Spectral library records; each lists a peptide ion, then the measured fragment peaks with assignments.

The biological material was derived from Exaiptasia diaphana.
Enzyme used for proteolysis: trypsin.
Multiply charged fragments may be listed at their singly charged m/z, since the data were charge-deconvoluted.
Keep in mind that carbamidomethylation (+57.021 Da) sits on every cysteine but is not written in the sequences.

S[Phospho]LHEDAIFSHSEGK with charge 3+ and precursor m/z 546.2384
110.072 : 78 (immonium H)
112.051 : 10
120.081 : 79 (immonium F)
129.103 : 91 (y1-H2O)
132.342 : 6
136.062 : 14
147.113 : 7 (y1)
152.057 : 26
175.120 : 14
197.105 : 6 (internal-SH-CO)
204.135 : 18 (y2)
225.099 : 23 (internal-SH)
279.138 : 7 (y5++)
311.335 : 6
320.173 : 50 (b3-H3PO4)
336.130 : 6
350.570 : 5
383.355 : 7
420.210 : 47 (y4)
423.160 : 6
447.772 : 14
476.347 : 6
492.533 : 5
493.420 : 6
498.880 : 10
500.449 : 6
504.221 : 38
528.381 : 7
557.269 : 6 (y5)
564.242 : 56 (b5-H3PO4)
635.281 : 100 (b6-H3PO4)
644.303 : 7 (y6)
673.381 : 6
733.254 : 7 (b6)
748.365 : 17 (b7-H3PO4)
791.371 : 9 (y7)
799.819 : 6
1052.733 : 6
1336.793 : 8
1396.035 : 6
Posterior probability: 99%

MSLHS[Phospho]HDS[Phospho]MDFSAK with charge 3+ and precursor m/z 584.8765
104.053 : 28 (immonium M)
110.071 : 4 (immonium H)
112.051 : 7
129.066 : 3
129.102 : 12 (y1-H2O)
130.086 : 6 (y1-NH3)
136.062 : 6
146.063 : 3
147.113 : 13 (y1)
152.057 : 7
171.112 : 4
175.071 : 4
191.084 : 7 (a2)
201.069 : 3 (b2-H2O)
218.150 : 4 (y2)
219.080 : 7 (b2)
232.140 : 6
251.151 : 3
305.182 : 6 (y3)
314.155 : 4 (b3-H2O)
337.655 : 3
338.157 : 3 (b6-H3PO4++)
347.167 : 8
390.706 : 5
444.656 : 5 (b7++)
452.250 : 13 (y4)
477.734 : 5
479.205 : 4
485.210 : 3
517.872 : 11
529.276 : 4
535.724 : 4
536.218 : 4
541.196 : 5 (y13+++)
567.279 : 9 (y5)
579.205 : 4 (p-NH3+++)
593.724 : 4
602.201 : 7 (b10-H3PO4++)
627.251 : 8
628.340 : 6
662.243 : 13 (y11-H3PO4++)
669.799 : 3
679.336 : 5
698.314 : 4 (y6)
710.241 : 3
711.229 : 5 (y11++)
718.300 : 5
718.786 : 7 (y12-H3PO4++)
729.390 : 4
753.300 : 7
798.410 : 23
878.375 : 11
882.371 : 6 (y8-H3PO4)
896.395 : 4
1225.502 : 15
1425.622 : 26
1453.610 : 25
1523.598 : 50 (y13-H3PO4)
1551.593 : 16
1556.660 : 38
1621.571 : 8 (y13)
1636.616 : 11
1654.638 : 100
1752.618 : 31 (p)
Posterior probability: 99%